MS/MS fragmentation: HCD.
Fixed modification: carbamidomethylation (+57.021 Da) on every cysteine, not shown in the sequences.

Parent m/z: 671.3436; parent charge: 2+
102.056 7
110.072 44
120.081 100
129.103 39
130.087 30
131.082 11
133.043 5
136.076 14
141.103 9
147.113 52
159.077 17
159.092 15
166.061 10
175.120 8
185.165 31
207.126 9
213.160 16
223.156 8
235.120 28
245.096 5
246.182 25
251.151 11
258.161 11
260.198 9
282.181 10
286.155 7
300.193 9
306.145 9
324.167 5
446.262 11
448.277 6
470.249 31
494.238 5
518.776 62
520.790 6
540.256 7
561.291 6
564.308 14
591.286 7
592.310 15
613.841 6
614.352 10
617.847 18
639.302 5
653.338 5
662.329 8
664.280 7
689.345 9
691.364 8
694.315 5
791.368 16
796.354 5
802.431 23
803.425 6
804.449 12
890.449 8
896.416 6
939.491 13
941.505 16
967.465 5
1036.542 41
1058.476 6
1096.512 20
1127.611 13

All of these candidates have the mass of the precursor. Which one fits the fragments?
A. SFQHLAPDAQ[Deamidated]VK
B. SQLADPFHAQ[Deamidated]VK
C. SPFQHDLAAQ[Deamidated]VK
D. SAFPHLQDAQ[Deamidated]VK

Select D (SAFPHLQDAQ[Deamidated]VK). Totals of matched b and y ions: 7 for A, 6 for B, 6 for C and 17 for D.

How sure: high, 99%
What each peak is: 147.11 y1, 246.18 y2, 446.26 y4, 561.29 y5, 689.35 y6, 802.43 y7, 939.49 y8, 470.25 y8(2+), 1036.54 y9, 518.78 y9(2+), 592.31 y10(2+), 159.08 b2, 306.15 b3, 540.26 b5, 653.34 b6, 967.47 b9, 1096.51 b10, 129.10 y1-18, 130.09 y1-17, 131.08 a2, 207.13 internal PH-28, 223.16 internal HL-28, 235.12 internal PH, 251.15 internal HL, 494.24 internal HLQD, 591.29 internal PHLQD, 662.33 internal PHLQDA, 110.07 imm. H, 120.08 imm. F